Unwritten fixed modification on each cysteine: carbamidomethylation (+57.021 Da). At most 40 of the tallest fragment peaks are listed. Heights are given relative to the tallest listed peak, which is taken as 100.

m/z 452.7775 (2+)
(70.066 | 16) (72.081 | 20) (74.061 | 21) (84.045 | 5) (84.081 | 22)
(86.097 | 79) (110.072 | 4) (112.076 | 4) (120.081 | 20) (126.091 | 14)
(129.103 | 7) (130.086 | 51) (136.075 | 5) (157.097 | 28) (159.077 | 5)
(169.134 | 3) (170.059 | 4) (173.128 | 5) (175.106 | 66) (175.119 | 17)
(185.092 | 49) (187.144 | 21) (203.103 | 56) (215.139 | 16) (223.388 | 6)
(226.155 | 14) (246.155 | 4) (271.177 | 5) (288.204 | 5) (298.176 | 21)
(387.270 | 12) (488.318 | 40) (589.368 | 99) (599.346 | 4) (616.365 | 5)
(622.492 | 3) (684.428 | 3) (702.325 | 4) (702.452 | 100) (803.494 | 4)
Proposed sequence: TTLTTVLR
Estimated confidence: very strong
Next best: none in contention
Modified residues: none
Calculated monoisotopic mass: 903.5389 Da
Precursor mass error: +1.7 ppm
Explained intensity: 73%
Backbone bonds with an ion: 7 of 7
Source protein: acetyl-CoA C-acetyltransferase (BJF96_g4310, A0A2J8ECN1)
Organism: Verticillium dahliae
Neutral mass: 903.540 Da
Peptide ends: one end was not made by the enzyme
Residues the ladder does not order: none
Peaks accounted for:
(70.066 | 16)[?] (72.081 | 20)[Imm-V] (74.061 | 21)[a1+] (84.045 | 5)[?] (84.081 | 22)[?]
(86.097 | 79)[Imm-L/I] (110.072 | 4)[?] (112.076 | 4)[?] (120.081 | 20)[?] (126.091 | 14)[?]
(129.103 | 7)[?] (130.086 | 51)[?] (136.075 | 5)[?] (157.097 | 28)[?] (159.077 | 5)[?]
(169.134 | 3)[?] (170.059 | 4)[?] (173.128 | 5)[?] (175.106 | 66)[a2+] (175.119 | 17)[y1+]
(185.092 | 49)[b2-H2O+] (187.144 | 21)[int(TL-CO)] (203.103 | 56)[b2+] (215.139 | 16)[int(TL)] (223.388 | 6)[?]
(226.155 | 14)[?] (246.155 | 4)[?] (271.177 | 5)[y2-NH3+] (288.204 | 5)[y2+] (298.176 | 21)[b3-H2O+]
(387.270 | 12)[y3+] (488.318 | 40)[y4+] (589.368 | 99)[y5+] (599.346 | 4)[b6-H2O+] (616.365 | 5)[?]
(622.492 | 3)[?] (684.428 | 3)[?] (702.325 | 4)[?] (702.452 | 100)[y6+] (803.494 | 4)[y7+]

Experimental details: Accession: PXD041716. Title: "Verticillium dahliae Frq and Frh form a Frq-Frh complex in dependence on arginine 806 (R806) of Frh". The sample was taken from Verticillium dahliae JR2. Experimental condition: strain: JR2; material: mycelium; medium: simulated xylem medium; time: 2 days; extract: GFP pull-down eluate. Enzyme: trypsin. Data were collected on Q Exactive HF. Fragment m/z values are singly charged equivalents where a charge could be assigned, and as recorded otherwise.